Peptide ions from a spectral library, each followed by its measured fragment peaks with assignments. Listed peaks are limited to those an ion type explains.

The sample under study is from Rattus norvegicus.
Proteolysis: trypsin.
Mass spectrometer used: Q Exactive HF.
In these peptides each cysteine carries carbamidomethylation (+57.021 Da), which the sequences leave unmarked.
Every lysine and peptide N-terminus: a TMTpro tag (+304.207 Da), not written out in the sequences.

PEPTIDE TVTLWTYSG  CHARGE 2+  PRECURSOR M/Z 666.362
136.076 / 91 Y immonium
159.092 / 62 W immonium
163.071 / 12 y2
223.108 / 9 internal YS-CO
237.123 / 25 internal TY-CO
251.103 / 11 internal YS
265.118 / 8 internal TY
270.124 / 3 internal WT-H2O
288.134 / 3 internal WT
305.215 / 9 tag ion
308.124 / 4 y3-H2O
326.135 / 4 y3
352.150 / 2 internal TYS
406.262 / 14 b1
409.172 / 3 y4-H2O
477.336 / 2 a2
487.320 / 2 b2-H2O
505.331 / 23 b2
578.382 / 3 a3
588.368 / 30 b3-H2O
606.378 / 67 b3
691.468 / 14 a4
701.452 / 27 b4-H2O
719.462 / 100 b4
905.541 / 16 b5
988.579 / 34 b6-H2O
1006.590 / 10 b6
Confidence: 99%

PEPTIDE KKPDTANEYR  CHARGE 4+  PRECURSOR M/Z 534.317
136.076 / 19 Y immonium
175.119 / 42 y1
305.214 / 21 tag ion
338.182 / 80 y2
753.353 / 100 y6
965.432 / 65 y8
1169.819 / 15 b2
1381.899 / 30 b4
1397.738 / 16 y9
1553.981 / 14 b6
1668.026 / 18 b7
1769.076 / 10 a8
1797.069 / 36 b8
Confidence: 99%

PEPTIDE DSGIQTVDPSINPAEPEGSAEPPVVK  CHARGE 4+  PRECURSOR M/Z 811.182
169.097 / 2 internal PA
169.134 / 5 internal PV-CO
185.092 / 2 internal PS
197.128 / 4 internal PV
199.108 / 2 internal EP-CO
212.103 / 5 internal NP
227.103 / 4 internal EP
284.125 / 4 internal PEG
294.182 / 3 internal PPV
298.140 / 5 internal PAE
305.215 / 2 tag ion
316.150 / 2 internal TVD
371.156 / 2 internal PEGS
393.250 / 2 internal PPVV
395.191 / 2 internal PAEP
412.183 / 3 internal NPAE
412.219 / 5 internal PSIN
420.242 / 3 b1
451.320 / 19 y1
550.389 / 19 y2
564.295 / 11 b3
571.236 / 11 internal PEGSAE
649.385 / 4 a4
649.457 / 6 y3
677.380 / 21 b4
746.510 / 26 y4
805.437 / 14 b5
843.563 / 100 y5
888.475 / 15 b6-H2O
906.486 / 13 b6
972.606 / 2 y6
987.544 / 8 b7-H2O
1005.555 / 11 b7
1102.567 / 4 b8-H2O
1120.582 / 31 b8
1286.656 / 3 b10-H2O
1304.665 / 3 b10
1399.739 / 2 b11-H2O
1413.793 / 7 y11
1417.752 / 3 b11
1531.794 / 4 b12
Confidence: 99%

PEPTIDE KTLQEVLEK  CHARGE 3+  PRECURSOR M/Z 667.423
305.215 / 21 tag ion
451.320 / 100 y1
580.362 / 17 y2
693.447 / 17 y3
792.516 / 12 y4
838.564 / 8 b2
1049.617 / 15 y6
1079.708 / 14 b4
1208.750 / 40 b5
1307.820 / 26 b6
1549.942 / 8 b8
2000.257 / 17 prec
Confidence: 99%